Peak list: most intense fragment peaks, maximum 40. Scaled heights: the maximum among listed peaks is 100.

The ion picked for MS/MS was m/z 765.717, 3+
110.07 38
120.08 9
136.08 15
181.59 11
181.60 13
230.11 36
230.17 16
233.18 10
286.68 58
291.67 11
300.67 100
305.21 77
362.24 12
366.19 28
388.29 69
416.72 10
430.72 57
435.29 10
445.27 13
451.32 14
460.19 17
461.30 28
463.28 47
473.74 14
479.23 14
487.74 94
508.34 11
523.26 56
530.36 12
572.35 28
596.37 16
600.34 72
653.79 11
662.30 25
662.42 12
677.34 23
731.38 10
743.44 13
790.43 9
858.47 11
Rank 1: [+304.2071]-GTHMENAYDFYK[+304.2071]PN
ID confidence: very high
Modified residues: a TMTpro tag on the N-terminus and a TMTpro tag on K12
Formula: C91[13C]14H153N21[15N]4O30S
Explained intensity: 73%
Cleavages seen: 10 of 13
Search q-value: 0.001
Organism: Mus musculus
Matched peaks:
110.07 38 Imm-H
120.08 9 Imm-F
136.08 15 Imm-Y
181.59 11 ?
181.60 13 ?
230.11 36 y2
230.17 16 ?
233.18 10 ?
286.68 58 ?
291.67 11 b3-18(2+)
300.67 100 b3(2+)
305.21 77 tag ion
362.24 12 b1
366.19 28 b4(2+)
388.29 69 ?
416.72 10 ?
430.72 57 b5(2+)
435.29 10 a2
445.27 13 b2-18
451.32 14 ?
460.19 17 ?
461.30 28 ?
463.28 47 b2
473.74 14 ?
479.23 14 b6-17(2+)
487.74 94 b6(2+)
508.34 11 ?
523.26 56 b7(2+)
530.36 12 int. K[+304.2071]P
572.35 28 a3
596.37 16 int. YK[+304.2071]
600.34 72 b3
653.79 11 b9-17(2+)
662.30 25 b9(2+)
662.42 12 y3
677.34 23 ?
731.38 10 b4
743.44 13 int. FYK[+304.2071]
790.43 9 ?
858.47 11 int. DFYK[+304.2071]

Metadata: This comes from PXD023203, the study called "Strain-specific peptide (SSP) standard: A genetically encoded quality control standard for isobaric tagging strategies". The sample material stems from Mus musculus. Conditions of this sample: material: liver; mixed channels: liver from 8 mouse strains (129S1/SvImJ, A/J, C57BL/6J, CAST/EiJ, NOD/ShiLtJ, NZO/HlLtJ, PWK/PhJ, WSB/EiJ). Proteolytic enzyme: trypsin. Fragmentation: HCD; instrument: Orbitrap Eclipse.